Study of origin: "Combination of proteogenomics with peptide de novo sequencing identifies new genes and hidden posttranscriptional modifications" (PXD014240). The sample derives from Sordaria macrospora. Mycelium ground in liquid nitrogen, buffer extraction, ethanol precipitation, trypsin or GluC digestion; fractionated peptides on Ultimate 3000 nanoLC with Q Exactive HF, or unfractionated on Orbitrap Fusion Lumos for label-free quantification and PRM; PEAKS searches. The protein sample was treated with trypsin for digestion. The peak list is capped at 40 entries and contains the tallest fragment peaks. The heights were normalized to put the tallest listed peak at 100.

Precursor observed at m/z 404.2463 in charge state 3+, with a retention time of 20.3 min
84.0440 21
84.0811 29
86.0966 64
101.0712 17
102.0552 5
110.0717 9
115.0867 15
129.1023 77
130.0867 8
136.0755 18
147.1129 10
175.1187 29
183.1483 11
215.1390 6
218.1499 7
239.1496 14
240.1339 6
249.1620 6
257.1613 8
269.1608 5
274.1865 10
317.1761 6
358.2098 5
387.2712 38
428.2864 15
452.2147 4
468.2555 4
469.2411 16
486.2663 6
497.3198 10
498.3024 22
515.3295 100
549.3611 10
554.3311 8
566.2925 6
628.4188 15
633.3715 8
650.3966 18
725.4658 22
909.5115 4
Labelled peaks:
175.1187 → y1 +R
274.1865 → y2 +V
387.2712 → y3 +L
515.3295 → y4 +Q
628.4188 → y5 +L
725.4658 → y6 +P
257.1613 → b2 +QK
358.2098 → b3 +T
486.2663 → b4 +Q
497.3198 → y4-H2O
498.3024 → y4-NH3
239.1496 → b2-H2O
240.1339 → b2-NH3
468.2555 → b4-H2O
469.2411 → b4-NH3
566.2925 → b5-NH3
101.0712 → a1
84.0440 → imm. Q-NH3
84.0811 → imm. K-NH3
86.0966 → imm. L/I
Leading candidate: QKTQPLQLVR
Confidence: 0.99
Chemical formula: C53H95N17O15
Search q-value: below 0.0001
Source protein: Phosphatidylinositol transfer protein SFH5 (SMACR_03640, A0A8S8ZAY3)
Location: 150-159
Protein's organism: Sordaria macrospora